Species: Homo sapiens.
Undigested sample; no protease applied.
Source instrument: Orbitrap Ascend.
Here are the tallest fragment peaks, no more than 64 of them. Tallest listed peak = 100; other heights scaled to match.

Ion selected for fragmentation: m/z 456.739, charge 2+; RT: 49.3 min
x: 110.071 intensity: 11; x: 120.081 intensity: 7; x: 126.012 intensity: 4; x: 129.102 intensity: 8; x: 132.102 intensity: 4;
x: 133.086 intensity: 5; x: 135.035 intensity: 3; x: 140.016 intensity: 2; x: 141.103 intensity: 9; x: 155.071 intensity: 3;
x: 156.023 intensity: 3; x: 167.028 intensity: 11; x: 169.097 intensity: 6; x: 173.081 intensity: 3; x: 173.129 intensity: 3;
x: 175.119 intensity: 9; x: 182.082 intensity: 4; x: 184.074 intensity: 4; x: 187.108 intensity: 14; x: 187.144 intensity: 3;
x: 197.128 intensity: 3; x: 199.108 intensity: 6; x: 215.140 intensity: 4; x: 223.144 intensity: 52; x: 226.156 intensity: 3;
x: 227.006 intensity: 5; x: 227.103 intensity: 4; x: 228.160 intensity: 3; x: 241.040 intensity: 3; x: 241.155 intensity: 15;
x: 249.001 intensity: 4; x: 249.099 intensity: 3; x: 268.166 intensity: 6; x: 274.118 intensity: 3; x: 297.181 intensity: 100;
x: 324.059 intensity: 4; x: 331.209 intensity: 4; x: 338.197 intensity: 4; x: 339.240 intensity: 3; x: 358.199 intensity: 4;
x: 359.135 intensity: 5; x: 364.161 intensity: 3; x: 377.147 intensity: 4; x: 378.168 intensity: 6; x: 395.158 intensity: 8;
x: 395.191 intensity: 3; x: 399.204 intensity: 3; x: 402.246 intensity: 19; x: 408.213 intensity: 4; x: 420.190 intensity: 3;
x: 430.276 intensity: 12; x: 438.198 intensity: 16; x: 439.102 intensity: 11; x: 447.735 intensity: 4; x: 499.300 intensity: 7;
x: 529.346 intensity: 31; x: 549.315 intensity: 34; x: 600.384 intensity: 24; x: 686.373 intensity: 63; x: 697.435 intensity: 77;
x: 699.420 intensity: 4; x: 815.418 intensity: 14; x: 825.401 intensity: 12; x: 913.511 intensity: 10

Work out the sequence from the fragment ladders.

The neutral mass calculated from the precursor m/z 456.739 and charge 2+ is 911.463 Da.

The y-ion series, read from the C-terminus, with a start of 19.018 (water plus a proton):
y1 175.119: +156.101 = R
y ion 402.246: +227.127 = a gap consistent with A + R, or L/I + N, or Q + V
y ion 549.315: +147.069 = F
y ion 686.373: +137.058 = H
y ion 815.418: +129.045 = E
What is left from the last y ion to MH+: 97.05 = P

b series, N-terminal residue first, counted from a proton (1.007):
b2 227.103: +226.096 = a gap consistent with E + P
b3 364.161: +137.058 = H

Combined: PEHF(227.127 Da)R. These steps give only the mass of each gap.

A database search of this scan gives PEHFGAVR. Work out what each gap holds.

GAV accounts for the 227.127 gap (calc. 227.127).
The whole peptide comes to 911.461 Da, against 911.463 measured.

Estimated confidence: firm
Peak assignments: imm(H) = 110.071 | imm(F) = 120.081 | y1 = 175.119 | a2 = 199.108 | b2 = 227.103 | b3 = 364.161 | y7-H2O++ = 399.204 | y4 = 402.246 | y7++ = 408.213 | p-H2O++ = 447.735 | y5 = 549.315 | y6 = 686.373 | y7 = 815.418